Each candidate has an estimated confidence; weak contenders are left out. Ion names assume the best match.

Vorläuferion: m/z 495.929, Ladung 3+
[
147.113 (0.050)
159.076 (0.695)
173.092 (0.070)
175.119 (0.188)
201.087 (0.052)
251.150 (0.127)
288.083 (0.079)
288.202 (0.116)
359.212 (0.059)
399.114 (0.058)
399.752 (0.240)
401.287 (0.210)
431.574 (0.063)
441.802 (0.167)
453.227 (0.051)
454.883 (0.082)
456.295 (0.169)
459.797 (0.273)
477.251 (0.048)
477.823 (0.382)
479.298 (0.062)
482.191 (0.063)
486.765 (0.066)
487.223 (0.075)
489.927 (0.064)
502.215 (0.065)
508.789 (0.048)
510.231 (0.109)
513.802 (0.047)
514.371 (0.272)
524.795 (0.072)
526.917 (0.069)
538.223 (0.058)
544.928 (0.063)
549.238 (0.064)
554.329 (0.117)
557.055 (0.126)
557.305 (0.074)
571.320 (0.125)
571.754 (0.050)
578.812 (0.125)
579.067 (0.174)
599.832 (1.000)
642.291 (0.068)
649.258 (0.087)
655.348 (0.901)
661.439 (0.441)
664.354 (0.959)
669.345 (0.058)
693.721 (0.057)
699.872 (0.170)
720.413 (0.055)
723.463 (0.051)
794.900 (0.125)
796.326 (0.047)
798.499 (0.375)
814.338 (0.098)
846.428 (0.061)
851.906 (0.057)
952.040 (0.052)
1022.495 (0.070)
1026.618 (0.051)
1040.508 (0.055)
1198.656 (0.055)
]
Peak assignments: y1 +R = 175.12 | y2 +I = 288.20 | y3 +L = 401.29 | y4 +L = 514.37 | y5 +F = 661.44 | y6 +H = 798.50 | y6²⁺ = 399.75 | y7²⁺ +L = 456.30 | y8 +D = 1026.62 | y9²⁺ +D = 571.32 | y10 +G = 1198.66 | y10²⁺ = 599.83 | y11²⁺ +E = 664.35 | y12²⁺ +A = 699.87 | b2 +SA = 159.08 | y11-H2O²⁺ = 655.35 | p-H2O³⁺ = 489.93 | internal AE-CO = 173.09 | internal AE = 201.09 | internal LH = 251.15 | internal GDD = 288.08
First choice: SAEGDDLHFLLIR
Reliability: confident
Mods: none | Monoisotopic mass: 1484.7623 Da | Matched intensity: 63% | Bond coverage: 12 of 12 | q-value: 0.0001

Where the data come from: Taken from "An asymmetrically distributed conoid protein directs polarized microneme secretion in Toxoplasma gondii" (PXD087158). Sample species: Toxoplasma gondii ME49. The sample: extract: streptavidin enrichment of biotinylated proteins, in-gel tryptic digest. Enzymatic digestion was performed using trypsin.